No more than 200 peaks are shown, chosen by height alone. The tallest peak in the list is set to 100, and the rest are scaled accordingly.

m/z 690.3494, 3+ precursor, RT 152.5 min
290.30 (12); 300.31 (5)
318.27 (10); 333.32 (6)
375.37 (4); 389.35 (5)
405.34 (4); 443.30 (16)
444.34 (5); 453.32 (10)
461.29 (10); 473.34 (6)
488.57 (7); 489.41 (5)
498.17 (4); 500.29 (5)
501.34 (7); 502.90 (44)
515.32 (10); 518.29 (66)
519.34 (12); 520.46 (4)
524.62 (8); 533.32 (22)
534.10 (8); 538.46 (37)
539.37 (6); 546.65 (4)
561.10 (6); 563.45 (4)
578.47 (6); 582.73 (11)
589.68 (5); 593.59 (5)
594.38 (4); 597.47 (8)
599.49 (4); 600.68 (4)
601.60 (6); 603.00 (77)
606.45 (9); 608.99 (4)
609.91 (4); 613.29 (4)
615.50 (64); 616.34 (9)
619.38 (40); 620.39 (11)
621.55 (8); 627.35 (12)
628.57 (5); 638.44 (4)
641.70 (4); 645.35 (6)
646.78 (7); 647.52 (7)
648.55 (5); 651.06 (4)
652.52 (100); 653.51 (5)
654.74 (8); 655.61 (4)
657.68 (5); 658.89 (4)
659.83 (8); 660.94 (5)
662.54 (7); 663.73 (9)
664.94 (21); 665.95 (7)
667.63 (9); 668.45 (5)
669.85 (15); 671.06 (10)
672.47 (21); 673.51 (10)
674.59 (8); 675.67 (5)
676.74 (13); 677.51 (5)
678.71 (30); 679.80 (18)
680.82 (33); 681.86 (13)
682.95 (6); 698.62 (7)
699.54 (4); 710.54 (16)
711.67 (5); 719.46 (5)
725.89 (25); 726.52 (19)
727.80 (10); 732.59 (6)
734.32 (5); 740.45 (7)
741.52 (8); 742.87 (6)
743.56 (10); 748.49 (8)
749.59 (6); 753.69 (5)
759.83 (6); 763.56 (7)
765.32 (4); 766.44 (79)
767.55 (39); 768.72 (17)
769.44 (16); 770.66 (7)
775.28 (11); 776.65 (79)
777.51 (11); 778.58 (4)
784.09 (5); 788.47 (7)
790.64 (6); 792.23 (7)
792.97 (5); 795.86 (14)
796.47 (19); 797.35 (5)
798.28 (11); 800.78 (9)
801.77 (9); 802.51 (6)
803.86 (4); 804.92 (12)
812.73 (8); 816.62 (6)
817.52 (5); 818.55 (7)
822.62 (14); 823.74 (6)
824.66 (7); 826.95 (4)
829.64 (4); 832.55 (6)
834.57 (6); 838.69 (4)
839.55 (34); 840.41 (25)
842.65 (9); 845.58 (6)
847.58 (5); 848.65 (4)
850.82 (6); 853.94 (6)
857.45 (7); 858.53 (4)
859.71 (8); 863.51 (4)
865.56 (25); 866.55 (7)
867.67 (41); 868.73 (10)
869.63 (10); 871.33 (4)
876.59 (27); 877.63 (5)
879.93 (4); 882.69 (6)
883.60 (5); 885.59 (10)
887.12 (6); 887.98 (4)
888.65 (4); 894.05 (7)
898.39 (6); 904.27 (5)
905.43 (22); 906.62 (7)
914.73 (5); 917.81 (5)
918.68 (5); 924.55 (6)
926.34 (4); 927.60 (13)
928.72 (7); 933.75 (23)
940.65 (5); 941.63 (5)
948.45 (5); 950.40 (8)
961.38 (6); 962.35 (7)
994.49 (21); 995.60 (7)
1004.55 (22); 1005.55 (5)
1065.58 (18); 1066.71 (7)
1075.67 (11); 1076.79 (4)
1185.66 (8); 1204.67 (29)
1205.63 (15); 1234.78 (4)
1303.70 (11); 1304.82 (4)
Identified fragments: y3 (333.32); y4 (461.29); y5 (518.29); y6 (619.38); y7 (766.44); y8 (865.56); y9 (994.49); y10 (1065.58); y16++ (876.59); b2 (318.27); b3 (405.34); b7 (905.43); b8 (1004.55); b8++ (502.90); b9 (1075.67); b9++ (538.46); b10 (1204.67); b10++ (603.00); b11 (1303.70); b11++ (652.52); b12++ (725.89); b13++ (776.65); b14++ (804.92); b16++ (933.75); y4-H2O (443.30); y16-H2O++ (867.67); b4-H2O (515.32); a2 (290.30); b4 or y10++ (533.32); y4-H2O iso1 (444.34); y5 iso1 (519.34); y6 iso1 (620.39); y7 iso1 (767.55); y8 iso1 (866.55); b7 iso1 (906.62); y9 iso1 (995.60); b8 iso1 (1005.55); y10 iso1 (1066.71); b9 iso1 (1076.79); b10 iso1 (1205.63); b11 iso1 (1304.82)
Best candidate: (+57.02)-FLSQPFQVAEVFTGQEGK, tentative, 55% / none of these, tentative, 45%
Precursor neutral mass: 2068.026 Da

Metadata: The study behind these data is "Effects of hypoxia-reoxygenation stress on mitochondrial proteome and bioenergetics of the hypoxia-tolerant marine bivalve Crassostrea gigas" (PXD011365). The sample was taken from Magallana gigas. Experimental condition: material: gill mitochondria; extract: phosphoprotein-enriched mitochondrial proteins. Protease for the digest: trypsin. Fragmentation = CID. Fragments were measured at unit resolution, so match them within 0.5 m/z.